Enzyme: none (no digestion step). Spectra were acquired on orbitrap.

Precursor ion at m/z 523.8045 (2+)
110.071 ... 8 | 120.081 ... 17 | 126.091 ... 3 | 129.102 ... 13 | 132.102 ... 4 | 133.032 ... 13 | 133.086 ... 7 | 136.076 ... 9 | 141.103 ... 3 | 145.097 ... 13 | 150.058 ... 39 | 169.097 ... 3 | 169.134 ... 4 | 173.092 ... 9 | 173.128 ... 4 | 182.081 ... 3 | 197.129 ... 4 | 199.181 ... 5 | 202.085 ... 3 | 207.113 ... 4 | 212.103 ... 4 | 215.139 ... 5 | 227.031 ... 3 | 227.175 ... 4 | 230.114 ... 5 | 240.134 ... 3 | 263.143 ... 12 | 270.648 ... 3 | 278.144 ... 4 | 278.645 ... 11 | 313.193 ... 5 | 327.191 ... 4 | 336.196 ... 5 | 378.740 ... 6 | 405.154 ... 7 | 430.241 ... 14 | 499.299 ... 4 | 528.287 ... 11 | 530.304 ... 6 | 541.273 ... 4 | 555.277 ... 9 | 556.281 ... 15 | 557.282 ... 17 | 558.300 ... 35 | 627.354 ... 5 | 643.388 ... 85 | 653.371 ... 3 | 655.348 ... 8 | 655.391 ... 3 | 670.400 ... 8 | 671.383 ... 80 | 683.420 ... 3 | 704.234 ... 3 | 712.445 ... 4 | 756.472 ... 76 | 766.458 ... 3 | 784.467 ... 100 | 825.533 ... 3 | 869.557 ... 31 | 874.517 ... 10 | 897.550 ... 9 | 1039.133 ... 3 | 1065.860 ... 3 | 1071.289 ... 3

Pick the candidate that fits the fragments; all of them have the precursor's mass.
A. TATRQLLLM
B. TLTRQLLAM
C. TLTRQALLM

Best fit: A
How many b and y ions match? 10 for A, 3 for B and 7 for C.

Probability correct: 99%
Fragment ions: a2 145.097, y1 150.058, b2 173.092, internal LL-CO 199.181, b4-NH3++ 207.113, internal LL 227.175, y2 263.143, b5-H2O++ 270.648, b6-H2O++ 327.191, b6++ 336.196, b4 430.241, internal TRQL 499.299, a5 530.304, b5-NH3 541.273, b5 558.300, a6 643.388, b6-H2O 653.371, b6 671.383, a7 756.472, b7-H2O 766.458, b7 784.467, a8 869.557, y7 874.517, b8 897.550